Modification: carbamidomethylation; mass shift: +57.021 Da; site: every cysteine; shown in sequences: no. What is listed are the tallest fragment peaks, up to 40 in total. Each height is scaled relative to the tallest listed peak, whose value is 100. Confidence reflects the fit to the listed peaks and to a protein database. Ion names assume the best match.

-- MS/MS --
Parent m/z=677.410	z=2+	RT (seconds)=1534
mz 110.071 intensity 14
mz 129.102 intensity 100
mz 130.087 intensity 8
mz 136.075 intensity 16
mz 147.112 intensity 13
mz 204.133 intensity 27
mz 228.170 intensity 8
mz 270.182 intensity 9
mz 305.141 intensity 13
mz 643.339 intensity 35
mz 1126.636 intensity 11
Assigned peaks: y1-H2O 129.102; y6 643.339; y2 204.133; y1 147.112; y10 1126.636; y1-NH3 130.087; b2 228.170
Peptide matches: {"VKLKLEPNEVGK": "fairly high"}
Modified residues: none | Intensity explained: 79% | Cleavages seen: 4 of 11 | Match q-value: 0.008 | Protein: Elongation factor G (fusA, N0B7G1) | Location: 514-525 | Residues whose order the peaks leave open: V1-K2, L3-E6, P7-V10

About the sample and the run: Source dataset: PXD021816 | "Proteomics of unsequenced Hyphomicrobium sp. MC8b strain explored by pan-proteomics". Source organism: Hyphomicrobium sp. MC8b. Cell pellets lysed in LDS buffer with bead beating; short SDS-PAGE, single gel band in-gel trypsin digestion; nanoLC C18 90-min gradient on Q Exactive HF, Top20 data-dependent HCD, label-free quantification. Recorded for this sample: strain: MC8b; material: cells; medium: mineral minimal medium; time: exponential phase; genome: PRJEB40967. Peptides were generated by digestion with trypsin. MS instrument: Q Exactive HF.